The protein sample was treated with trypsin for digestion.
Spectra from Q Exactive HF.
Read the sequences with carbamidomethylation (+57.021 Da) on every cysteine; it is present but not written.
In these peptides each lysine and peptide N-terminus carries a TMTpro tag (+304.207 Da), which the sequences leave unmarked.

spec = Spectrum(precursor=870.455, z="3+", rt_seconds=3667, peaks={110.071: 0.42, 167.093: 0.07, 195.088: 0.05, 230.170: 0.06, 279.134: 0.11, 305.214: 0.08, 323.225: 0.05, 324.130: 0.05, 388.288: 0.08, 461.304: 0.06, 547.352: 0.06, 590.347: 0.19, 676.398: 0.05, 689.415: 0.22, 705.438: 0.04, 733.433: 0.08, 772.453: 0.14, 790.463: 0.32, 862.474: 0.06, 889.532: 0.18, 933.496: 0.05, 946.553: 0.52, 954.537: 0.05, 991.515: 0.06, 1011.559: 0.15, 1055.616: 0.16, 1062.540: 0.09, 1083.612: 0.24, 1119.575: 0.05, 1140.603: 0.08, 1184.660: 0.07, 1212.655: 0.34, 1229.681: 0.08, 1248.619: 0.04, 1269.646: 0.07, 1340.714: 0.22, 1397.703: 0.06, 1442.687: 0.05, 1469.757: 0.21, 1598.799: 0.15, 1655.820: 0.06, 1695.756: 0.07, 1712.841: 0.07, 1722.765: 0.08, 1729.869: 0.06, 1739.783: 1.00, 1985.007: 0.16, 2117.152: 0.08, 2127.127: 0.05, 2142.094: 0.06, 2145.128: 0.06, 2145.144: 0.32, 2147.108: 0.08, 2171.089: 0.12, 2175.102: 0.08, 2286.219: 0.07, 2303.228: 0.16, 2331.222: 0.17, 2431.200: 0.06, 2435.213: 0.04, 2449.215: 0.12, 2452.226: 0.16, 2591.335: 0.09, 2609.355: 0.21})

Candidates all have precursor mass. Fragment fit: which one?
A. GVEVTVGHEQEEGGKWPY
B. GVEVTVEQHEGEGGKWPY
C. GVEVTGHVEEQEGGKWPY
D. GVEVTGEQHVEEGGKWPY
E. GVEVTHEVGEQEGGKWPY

Candidate A: GVEVTVGHEQEEGGKWPY.

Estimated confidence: 99%
Marked peaks:
110.07: Imm-H
167.09: internal GH-CO
195.09: internal GH
279.13: y2
305.21: intact tag
324.13: internal GHE
461.30: b2
547.35: internal GGK
590.35: b3
676.40: internal EGGK
689.42: b4
733.43: internal GGKW
772.45: b5-H2O
790.46: b5
889.53: b6
946.55: b7
954.54: y5
1011.56: y6
1055.62: a8
1083.61: b8
1140.60: y7
1184.66: a9
1212.66: b9
1269.65: y8
1340.71: b10
1397.70: y9
1469.76: b11
1598.80: b12
1655.82: b13
1712.84: b14
2117.15: a15
2127.13: b15-H2O
2145.14: b15
2303.23: a16
2331.22: b16
2609.36: p